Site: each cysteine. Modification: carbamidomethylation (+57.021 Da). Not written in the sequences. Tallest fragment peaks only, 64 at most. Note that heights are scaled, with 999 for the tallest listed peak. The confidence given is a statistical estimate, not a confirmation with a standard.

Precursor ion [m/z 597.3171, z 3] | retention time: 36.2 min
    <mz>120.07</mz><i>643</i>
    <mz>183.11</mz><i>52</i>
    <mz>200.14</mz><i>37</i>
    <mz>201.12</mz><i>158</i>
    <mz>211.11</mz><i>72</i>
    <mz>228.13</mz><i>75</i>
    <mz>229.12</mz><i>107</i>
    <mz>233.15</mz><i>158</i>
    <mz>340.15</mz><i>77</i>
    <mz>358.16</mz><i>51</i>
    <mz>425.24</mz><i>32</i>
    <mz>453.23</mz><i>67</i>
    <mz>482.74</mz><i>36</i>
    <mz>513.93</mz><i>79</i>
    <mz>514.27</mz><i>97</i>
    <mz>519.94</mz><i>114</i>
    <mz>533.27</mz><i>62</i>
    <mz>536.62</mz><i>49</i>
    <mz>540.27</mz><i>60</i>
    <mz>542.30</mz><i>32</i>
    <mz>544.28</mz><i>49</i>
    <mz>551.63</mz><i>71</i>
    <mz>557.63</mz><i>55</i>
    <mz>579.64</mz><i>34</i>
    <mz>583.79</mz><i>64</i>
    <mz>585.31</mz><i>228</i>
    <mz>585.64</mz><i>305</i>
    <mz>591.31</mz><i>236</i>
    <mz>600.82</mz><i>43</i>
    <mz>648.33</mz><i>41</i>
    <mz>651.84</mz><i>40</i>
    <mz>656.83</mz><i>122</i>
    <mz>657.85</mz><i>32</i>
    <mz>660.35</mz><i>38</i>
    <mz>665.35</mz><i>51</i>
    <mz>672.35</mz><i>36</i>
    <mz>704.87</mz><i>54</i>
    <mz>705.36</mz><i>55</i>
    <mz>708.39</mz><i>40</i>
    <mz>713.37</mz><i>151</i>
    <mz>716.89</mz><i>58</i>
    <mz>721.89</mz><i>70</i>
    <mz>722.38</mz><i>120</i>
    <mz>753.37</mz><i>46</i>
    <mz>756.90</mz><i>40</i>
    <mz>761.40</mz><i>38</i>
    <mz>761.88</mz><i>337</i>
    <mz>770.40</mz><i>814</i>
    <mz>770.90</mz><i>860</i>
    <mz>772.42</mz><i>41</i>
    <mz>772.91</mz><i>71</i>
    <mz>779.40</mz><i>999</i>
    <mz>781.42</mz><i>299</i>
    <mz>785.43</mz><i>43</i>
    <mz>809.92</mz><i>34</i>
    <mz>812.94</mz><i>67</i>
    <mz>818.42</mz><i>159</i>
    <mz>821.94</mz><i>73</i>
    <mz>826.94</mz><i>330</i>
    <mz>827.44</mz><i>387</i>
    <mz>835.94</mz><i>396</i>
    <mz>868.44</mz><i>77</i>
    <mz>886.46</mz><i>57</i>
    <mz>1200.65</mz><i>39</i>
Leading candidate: EVELSKAEKNAMLNIT
Match confidence: very strong
Modified residues: none
Formula: C76H132N20O27S
Mass error: +0.2 ppm
Intensity explained: 73%
Bond coverage: 8 of 15
Measured neutral mass: 1788.929 Da
Residues whose order the peaks leave open: E1-V2, S5-E8, K9-A11, M12-L13
What each peak is: 120.07 is y1 | 233.15 is y2 | 591.31 is y5 | 660.35 is y12++ | 716.89 is y13++ | 781.42 is y14++ | 229.12 is b2 | 358.16 is b3 | 886.46 is b8 | 722.38 is b13++ | 779.40 is b14++ | 835.94 is b15++ | 651.84 is y12-NH3++ | 708.39 is y13-NH3++ | 772.42 is y14-H2O++ | 772.91 is y14-NH3++ | 821.94 is y15-H2O++ | 211.11 is b2-H2O | 340.15 is b3-H2O | 453.23 is b4-H2O | 540.27 is b5-H2O | 868.44 is b8-H2O | 656.83 is b12-H2O++ | 713.37 is b13-H2O++ | 770.40 is b14-H2O++ | 770.90 is b14-NH3++ | 826.94 is b15-H2O++ | 827.44 is b15-NH3++ | 201.12 is a2 | 200.14 is KA internal | 228.13 is LN internal

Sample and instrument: Sample conditions: run type: standard. The technique used to fragment the peptides was HCD. No biological sample was used; the peptides were synthesised.